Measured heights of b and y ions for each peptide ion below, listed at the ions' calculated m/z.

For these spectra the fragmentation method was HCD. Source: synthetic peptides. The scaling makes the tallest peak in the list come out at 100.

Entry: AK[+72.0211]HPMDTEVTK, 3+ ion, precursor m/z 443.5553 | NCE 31
<peaks>
147.113 (rel. 63) "y1"
205.113 (rel. 6) "b3^2"
248.160 (rel. 22) "y2"
253.640 (rel. 2) "b4^2"
289.163 (rel. 7) "y5^2"
347.229 (rel. 27) "y3"
376.673 (rel. 6) "b6^2"
409.219 (rel. 100) "b3"
427.197 (rel. 18) "b7^2"
460.723 (rel. 33) "y8^2"
476.271 (rel. 5) "y4"
491.719 (rel. 7) "b8^2"
577.319 (rel. 15) "y5"
629.311 (rel. 19) "y10^2"
637.313 (rel. 11) "b5"
692.346 (rel. 47) "y6"
752.340 (rel. 8) "b6"
823.387 (rel. 16) "y7"
853.387 (rel. 2) "b7"
920.439 (rel. 23) "y8"
982.430 (rel. 6) "b8"
</peaks>

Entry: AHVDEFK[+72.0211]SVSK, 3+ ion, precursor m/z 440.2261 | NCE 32
<peaks>
105.055 (rel. 1) "b2^2"
147.113 (rel. 44) "y1"
209.103 (rel. 59) "b2"
212.103 (rel. 1) "b4^2"
234.145 (rel. 79) "y2"
308.172 (rel. 27) "b3"
310.684 (rel. 11) "y5^2"
333.213 (rel. 15) "y3"
384.219 (rel. 4) "y6^2"
420.245 (rel. 100) "y4"
423.199 (rel. 46) "b4"
552.241 (rel. 72) "b5"
620.361 (rel. 49) "y5"
699.310 (rel. 22) "b6"
767.430 (rel. 7) "y6"
896.472 (rel. 1) "y7"
899.426 (rel. 3) "b7"
986.458 (rel. 1) "b8"
</peaks>

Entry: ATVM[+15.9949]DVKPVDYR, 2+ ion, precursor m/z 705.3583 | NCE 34
<peaks>
173.092 (rel. 8) "b2"
175.119 (rel. 40) "y1"
338.182 (rel. 100) "y2"
389.216 (rel. 5) "y6^2"
453.209 (rel. 6) "y3"
534.223 (rel. 8) "b5"
569.782 (rel. 5) "y9^2"
619.316 (rel. 6) "y10^2"
649.330 (rel. 42) "y5"
777.425 (rel. 22) "y6"
876.494 (rel. 14) "y7"
991.521 (rel. 17) "y8"
</peaks>

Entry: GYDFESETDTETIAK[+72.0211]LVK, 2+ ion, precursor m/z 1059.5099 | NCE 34
<peaks>
147.113 (rel. 65) "y1"
221.092 (rel. 67) "b2"
246.181 (rel. 29) "y2"
336.119 (rel. 100) "b3"
359.265 (rel. 21) "y3"
559.381 (rel. 18) "y4"
630.419 (rel. 71) "y5"
743.503 (rel. 17) "y6"
844.550 (rel. 21) "y7"
1074.641 (rel. 18) "y9"
1189.667 (rel. 18) "y10"
1290.715 (rel. 24) "y11"
1506.790 (rel. 19) "y13"
</peaks>

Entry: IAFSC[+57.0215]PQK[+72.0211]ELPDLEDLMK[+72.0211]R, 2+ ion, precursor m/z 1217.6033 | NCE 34
<peaks>
175.119 (rel. 31) "y1"
185.128 (rel. 19) "b2"
332.197 (rel. 12) "b3"
375.235 (rel. 7) "y2"
506.276 (rel. 10) "y3"
619.360 (rel. 33) "y4"
734.387 (rel. 17) "y5"
863.429 (rel. 4) "y6"
976.513 (rel. 31) "y7"
1091.540 (rel. 6) "y8"
1188.593 (rel. 100) "y9"
1246.614 (rel. 100) "b10"
1301.677 (rel. 29) "y10"
1430.720 (rel. 20) "y11"
1630.836 (rel. 9) "y12"
1855.947 (rel. 11) "y14"
</peaks>

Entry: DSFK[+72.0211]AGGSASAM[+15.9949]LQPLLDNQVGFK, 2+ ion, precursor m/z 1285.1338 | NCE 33
<peaks>
147.113 (rel. 9) "y1"
203.066 (rel. 2) "b2"
294.181 (rel. 7) "y2"
350.135 (rel. 3) "b3"
351.203 (rel. 27) "y3"
450.271 (rel. 15) "y4"
550.251 (rel. 13) "b4"
578.330 (rel. 6) "y5"
621.288 (rel. 9) "b5"
678.309 (rel. 2) "b6"
692.373 (rel. 27) "y6"
807.400 (rel. 28) "y7"
893.400 (rel. 3) "b9"
920.484 (rel. 16) "y8"
1033.568 (rel. 4) "y9"
1130.620 (rel. 100) "y10"
1198.505 (rel. 2) "b12"
1258.679 (rel. 7) "y11"
1371.763 (rel. 11) "y12"
1518.798 (rel. 4) "y13"
1589.836 (rel. 4) "y14"
1676.868 (rel. 6) "y15"
</peaks>

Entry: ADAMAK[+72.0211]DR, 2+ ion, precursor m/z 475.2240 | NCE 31
<peaks>
175.119 (rel. 19) "y1"
187.071 (rel. 44) "b2"
258.108 (rel. 40) "b3"
281.153 (rel. 3) "y4^2"
290.146 (rel. 9) "y2"
346.673 (rel. 10) "y5^2"
382.192 (rel. 2) "y6^2"
389.149 (rel. 4) "b4"
439.705 (rel. 1) "y7^2"
460.186 (rel. 1) "b5"
490.262 (rel. 30) "y3"
561.299 (rel. 100) "y4"
660.302 (rel. 1) "b6"
692.340 (rel. 45) "y5"
763.377 (rel. 40) "y6"
775.329 (rel. 1) "b7"
878.404 (rel. 10) "y7"
</peaks>

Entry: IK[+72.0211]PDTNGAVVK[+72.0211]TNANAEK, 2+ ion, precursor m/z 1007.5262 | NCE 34
<peaks>
147.113 (rel. 8) "y1"
314.207 (rel. 55) "b2"
347.193 (rel. 20) "y3"
461.235 (rel. 13) "y4"
646.315 (rel. 20) "y6"
747.363 (rel. 60) "y7"
850.926 (rel. 17) "y16^2"
947.479 (rel. 92) "y8"
1046.548 (rel. 100) "y9"
1145.616 (rel. 41) "y10"
1216.653 (rel. 30) "y11"
1273.675 (rel. 28) "y12"
1387.718 (rel. 20) "y13"
1700.845 (rel. 59) "y16"
</peaks>